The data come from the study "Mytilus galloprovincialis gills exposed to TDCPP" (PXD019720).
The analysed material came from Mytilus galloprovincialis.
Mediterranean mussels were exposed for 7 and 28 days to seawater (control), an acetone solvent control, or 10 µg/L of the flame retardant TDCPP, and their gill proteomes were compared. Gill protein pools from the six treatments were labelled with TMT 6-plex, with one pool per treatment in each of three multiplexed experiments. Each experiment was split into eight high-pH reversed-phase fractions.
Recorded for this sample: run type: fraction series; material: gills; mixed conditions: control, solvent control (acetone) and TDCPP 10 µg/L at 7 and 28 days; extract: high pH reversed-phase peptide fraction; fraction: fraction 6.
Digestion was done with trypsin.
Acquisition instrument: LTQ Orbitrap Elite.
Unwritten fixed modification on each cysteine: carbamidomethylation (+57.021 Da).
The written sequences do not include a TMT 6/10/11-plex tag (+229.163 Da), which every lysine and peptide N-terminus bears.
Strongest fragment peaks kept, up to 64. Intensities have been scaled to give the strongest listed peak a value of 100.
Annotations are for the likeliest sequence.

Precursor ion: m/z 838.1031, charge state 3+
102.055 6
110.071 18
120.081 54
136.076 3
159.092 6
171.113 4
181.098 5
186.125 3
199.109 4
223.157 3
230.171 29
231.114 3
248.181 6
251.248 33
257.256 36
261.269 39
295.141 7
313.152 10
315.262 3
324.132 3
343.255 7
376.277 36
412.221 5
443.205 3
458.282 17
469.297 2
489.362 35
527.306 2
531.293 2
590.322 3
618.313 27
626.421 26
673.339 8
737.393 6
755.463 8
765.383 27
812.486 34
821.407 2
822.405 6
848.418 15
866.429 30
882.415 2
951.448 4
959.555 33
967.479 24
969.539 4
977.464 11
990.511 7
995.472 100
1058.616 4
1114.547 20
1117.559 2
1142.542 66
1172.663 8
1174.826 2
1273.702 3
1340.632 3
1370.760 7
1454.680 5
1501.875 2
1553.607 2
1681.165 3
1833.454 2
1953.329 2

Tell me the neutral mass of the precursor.
Taking the proton mass 1.00728 off the m/z and then multiplying by 3 gives 2511.287 Da.

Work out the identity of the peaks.
ion	m/z
E immonium	102.055
H immonium	110.071
F immonium	120.081
PT-CO internal	171.113
PT-H2O internal	181.098
PT internal	199.109
cleaved tag	230.171
PTN-H2O internal	295.141
PTN internal	313.152
a1	315.262
GEH internal	324.132
b1	343.255
y1	376.277
PTNV internal	412.221
b2	458.282
y2	489.362
a3	590.322
b3	618.313
y3	626.421
y4	755.463
b4	765.383
y5	812.486
b5-H2O	848.418
b5	866.429
y6	959.555
a6	967.479
b6-H2O	977.464
b6	995.472
y7	1058.616
a7	1114.547
b7	1142.542
y8	1172.663
y9	1273.702
b9	1340.632
y10	1370.760
b10	1454.680

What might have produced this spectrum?
IDCFTEFPTNVFGEHLK
Reliability: 0.99